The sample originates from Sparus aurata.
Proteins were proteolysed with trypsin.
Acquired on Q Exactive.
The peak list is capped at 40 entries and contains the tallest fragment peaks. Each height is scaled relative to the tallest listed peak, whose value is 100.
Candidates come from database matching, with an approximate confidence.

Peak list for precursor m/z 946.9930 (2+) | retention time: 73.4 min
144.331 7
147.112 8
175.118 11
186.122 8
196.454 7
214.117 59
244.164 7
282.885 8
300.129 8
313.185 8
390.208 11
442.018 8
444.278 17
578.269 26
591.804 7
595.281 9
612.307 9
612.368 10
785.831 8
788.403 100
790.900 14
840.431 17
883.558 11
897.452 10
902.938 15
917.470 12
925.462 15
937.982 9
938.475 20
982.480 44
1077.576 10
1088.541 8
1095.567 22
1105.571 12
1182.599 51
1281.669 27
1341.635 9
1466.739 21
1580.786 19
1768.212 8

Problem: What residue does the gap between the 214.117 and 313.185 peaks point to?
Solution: The observed gap, 99.068, agrees with the residue mass of valine (V), 99.068.

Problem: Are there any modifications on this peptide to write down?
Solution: None.

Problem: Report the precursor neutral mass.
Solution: It is 1891.971 Da, since (m/z − 1.00728) × 2 gives that value.

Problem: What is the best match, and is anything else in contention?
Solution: VNVNGGAVSLGHPIGMSGAR (secure, 99%)

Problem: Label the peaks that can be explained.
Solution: 175.12 (y1); 186.12 (a2); 214.12 (b2); 300.13 (int NGGA); 313.19 (b3); 390.21 (y4); 578.27 (y6); 591.80 (y12^2); 595.28 (b7-NH3); 612.31 (b7); 788.40 (y8); 790.90 (y17^2); 840.43 (y18^2); 897.45 (y19^2); 925.46 (y9); 937.98 (parent-H2O^2); 938.48 (parent-NH3^2); 982.48 (y10); 1077.58 (a12); 1088.54 (b12-NH3); 1095.57 (y11); 1105.57 (b12); 1182.60 (y12); 1281.67 (y13); 1466.74 (y16); 1580.79 (y17)

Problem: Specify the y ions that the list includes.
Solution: y1, y4, y6, y8, y9, y10, y11, y12, y13, y16, y17, y18 and y19.